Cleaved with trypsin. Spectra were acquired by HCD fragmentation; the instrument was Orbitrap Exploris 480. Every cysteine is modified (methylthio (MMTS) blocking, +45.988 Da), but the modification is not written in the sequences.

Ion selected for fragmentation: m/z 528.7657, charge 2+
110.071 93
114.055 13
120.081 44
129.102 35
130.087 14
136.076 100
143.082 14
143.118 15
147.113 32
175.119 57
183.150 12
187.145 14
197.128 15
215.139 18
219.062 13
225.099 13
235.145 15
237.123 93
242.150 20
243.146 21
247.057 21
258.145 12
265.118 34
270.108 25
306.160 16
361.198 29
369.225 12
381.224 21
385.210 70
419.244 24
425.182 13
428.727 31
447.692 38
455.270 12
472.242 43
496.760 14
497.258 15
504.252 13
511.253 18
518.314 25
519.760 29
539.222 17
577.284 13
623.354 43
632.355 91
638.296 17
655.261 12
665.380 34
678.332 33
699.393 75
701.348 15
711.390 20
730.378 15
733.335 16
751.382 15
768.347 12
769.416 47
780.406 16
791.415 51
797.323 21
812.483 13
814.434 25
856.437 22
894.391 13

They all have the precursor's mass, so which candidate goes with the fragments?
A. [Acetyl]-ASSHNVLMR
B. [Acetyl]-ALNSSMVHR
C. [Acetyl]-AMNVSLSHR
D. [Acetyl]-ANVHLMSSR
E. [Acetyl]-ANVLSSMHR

Result: A, [Acetyl]-ASSHNVLMR. The matched b and y ions number 14 for A, 3 for B, 3 for C, 4 for D and 4 for E.

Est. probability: 99%
Peak annotations:
- immonium H, 110.071
- y5, 632.355
- y6^2, 385.210
- y1, 175.119
- y6, 769.416
- y8^2, 472.242
- y7^2, 428.727
- p-18^2, 519.760
- b3-18, 270.108
- y4, 518.314
- y3, 419.244
- b5, 539.222
- b6, 638.296
- y2, 306.160
- b7, 751.382
- b1, 114.055
- b4, 425.182